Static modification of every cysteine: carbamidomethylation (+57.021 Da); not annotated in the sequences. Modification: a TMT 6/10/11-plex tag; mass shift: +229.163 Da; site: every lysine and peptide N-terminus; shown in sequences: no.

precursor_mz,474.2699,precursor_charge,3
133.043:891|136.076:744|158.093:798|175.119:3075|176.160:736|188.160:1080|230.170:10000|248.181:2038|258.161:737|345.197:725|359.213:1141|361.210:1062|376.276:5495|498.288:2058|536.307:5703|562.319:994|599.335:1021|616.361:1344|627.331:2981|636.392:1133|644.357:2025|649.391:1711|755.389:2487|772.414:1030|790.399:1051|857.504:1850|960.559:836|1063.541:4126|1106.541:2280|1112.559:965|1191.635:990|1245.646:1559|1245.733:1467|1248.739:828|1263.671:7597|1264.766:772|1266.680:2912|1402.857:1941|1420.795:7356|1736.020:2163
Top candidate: EREQLCK [0.95]
Modified residues: only the fixed ones
Molecular formula: C54[13C]8H107N15[15N]2O18S
Matched intensity: 50%
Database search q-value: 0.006
Order not fixed by the main ion series: none
Labelled peaks: immonium C(cam) 133.043, tag ion 230.170, b2 2+ 258.161, b1 359.213, y1 376.276, b2-NH3 498.288, y2 536.307, a3 616.361, b3-NH3 627.331, b3 644.357, y3 649.391, b4-NH3 755.389, b4 772.414, precursor 1420.795

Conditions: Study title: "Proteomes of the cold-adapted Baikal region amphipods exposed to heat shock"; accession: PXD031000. Conditions of this sample: organism: Eulimnogammarus cyaneus; material: whole body; mixed conditions: heat shock (24.6 °C, 24 h), control 6 °C before and after exposition, pooled reference. The proteins underwent trypsin digestion. MS/MS acquired on Q Exactive. Fragment m/z values are singly charged equivalents where a charge could be assigned, and as recorded otherwise.